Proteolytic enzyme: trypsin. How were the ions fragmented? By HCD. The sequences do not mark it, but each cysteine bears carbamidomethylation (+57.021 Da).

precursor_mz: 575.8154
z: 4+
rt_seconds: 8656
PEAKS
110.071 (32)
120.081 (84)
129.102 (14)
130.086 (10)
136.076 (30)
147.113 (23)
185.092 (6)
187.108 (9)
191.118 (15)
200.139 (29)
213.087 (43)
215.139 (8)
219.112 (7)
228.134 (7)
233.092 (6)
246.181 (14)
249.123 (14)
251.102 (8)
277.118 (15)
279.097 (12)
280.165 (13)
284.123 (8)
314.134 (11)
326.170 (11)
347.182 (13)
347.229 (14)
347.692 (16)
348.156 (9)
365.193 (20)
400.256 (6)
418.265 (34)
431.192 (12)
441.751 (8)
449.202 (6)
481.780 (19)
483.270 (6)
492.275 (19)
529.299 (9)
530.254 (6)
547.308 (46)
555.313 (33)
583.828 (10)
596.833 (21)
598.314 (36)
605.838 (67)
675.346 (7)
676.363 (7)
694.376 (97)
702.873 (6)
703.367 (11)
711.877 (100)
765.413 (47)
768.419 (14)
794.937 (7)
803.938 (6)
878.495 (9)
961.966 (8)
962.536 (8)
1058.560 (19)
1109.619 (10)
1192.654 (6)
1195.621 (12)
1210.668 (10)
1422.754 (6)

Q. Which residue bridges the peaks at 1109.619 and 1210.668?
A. They sit 101.049 apart, and that matches threonine (T) (residue mass 101.048).

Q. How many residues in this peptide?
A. Its length is 21 residues.

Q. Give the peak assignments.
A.
* 147.113 = y1
* 246.181 = y2
* 347.229 = y3
* 418.265 = y4
* 547.308 = y5
* 694.376 = y6
* 347.692 = y6++
* 765.413 = y7
* 878.495 = y8
* 228.134 = b2
* 365.193 = b3
* 481.780 = b9++
* 1109.619 = b10
* 555.313 = b10++
* 1210.668 = b11
* 605.838 = b11++
* 1422.754 = b13
* 711.877 = b13++
* 768.419 = b14++
* 803.938 = b15++
* 129.102 = y1-H2O
* 130.086 = y1-NH3
* 400.256 = y4-H2O
* 529.299 = y5-H2O
* 676.363 = y6-H2O
* 347.182 = b3-H2O
* 1192.654 = b11-H2O
* 596.833 = b11-H2O++
* 702.873 = b13-H2O++
* 703.367 = b13-NH3++
* 794.937 = b15-H2O++
* 200.139 = a2
* 185.092 = int PD-CO
* 191.118 = int AF-CO
* 213.087 = int PD
* 219.112 = int AF
* 249.123 = int FT
* 277.118 = int FE
* 314.134 = int TPD
* 326.170 = int PDL
* 348.156 = int AFE
* 449.202 = int FEAT
* 110.071 = imm. H
* 120.081 = imm. F

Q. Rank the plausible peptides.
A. NIHGIRTGLFTPDLAFEATVK
Match confidence: 99%

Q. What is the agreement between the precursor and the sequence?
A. The mass error is 0.0 ppm, as the calculated m/z is 575.8154.

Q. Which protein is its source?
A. Isoform 2 of Dynamin-1 (DNM1, Q05193-2), residues 394 to 414.